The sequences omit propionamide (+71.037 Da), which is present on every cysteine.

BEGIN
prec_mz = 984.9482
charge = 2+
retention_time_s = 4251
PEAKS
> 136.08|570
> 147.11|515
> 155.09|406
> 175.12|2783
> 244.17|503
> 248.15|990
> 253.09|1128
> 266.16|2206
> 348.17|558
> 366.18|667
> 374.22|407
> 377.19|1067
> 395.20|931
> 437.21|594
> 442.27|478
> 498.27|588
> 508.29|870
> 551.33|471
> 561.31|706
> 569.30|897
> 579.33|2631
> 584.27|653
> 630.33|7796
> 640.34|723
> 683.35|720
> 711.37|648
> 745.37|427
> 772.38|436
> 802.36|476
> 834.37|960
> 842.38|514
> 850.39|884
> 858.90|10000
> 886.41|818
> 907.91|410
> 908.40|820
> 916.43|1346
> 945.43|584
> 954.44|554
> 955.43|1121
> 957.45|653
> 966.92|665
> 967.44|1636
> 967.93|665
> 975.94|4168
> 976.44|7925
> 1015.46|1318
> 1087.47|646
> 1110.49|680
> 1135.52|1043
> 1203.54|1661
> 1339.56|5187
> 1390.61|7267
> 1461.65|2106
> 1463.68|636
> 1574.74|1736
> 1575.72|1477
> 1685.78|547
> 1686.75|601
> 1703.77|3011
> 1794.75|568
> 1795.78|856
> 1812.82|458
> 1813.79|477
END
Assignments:
y1 +R 175.12
y4 +GAA 374.22
y7 +GQA 630.33
y8 +D 745.37
y11 +FEN 1135.52
y15²⁺ 802.36
y16²⁺ +I 858.90
y17²⁺ +D 916.43
b2 +HD 253.09
b3 +I 366.18
b4 +A 437.21
b6 +FV 683.35
b7 +E(+21.98) 834.37
b9 +FE 1110.49
b11 +ND 1339.56
b17 1794.75
y9-NH3 842.38
y16-NH3²⁺ 850.39
y17-NH3²⁺ 907.91
b3-H2O 348.17
precursor-H2O²⁺ 975.94
precursor-NH3²⁺ 976.44
y17-NH3²⁺ isotope 908.40
Candidate peptides:
  HDIAFVEFENDGQAGAAR plus a sodium ion in place of a proton (+21.982 Da), site not determined 90%
Protein match: U2 small nuclear ribonucleoprotein B'' (SNRPB2, P08579) | Neutral mass: 1967.882 Da

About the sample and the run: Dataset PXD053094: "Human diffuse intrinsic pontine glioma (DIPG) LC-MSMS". The sample was sourced from Homo sapiens. Digestion enzyme: trypsin. Mass spectrometer: Q Exactive HF. Fragmentation method: HCD.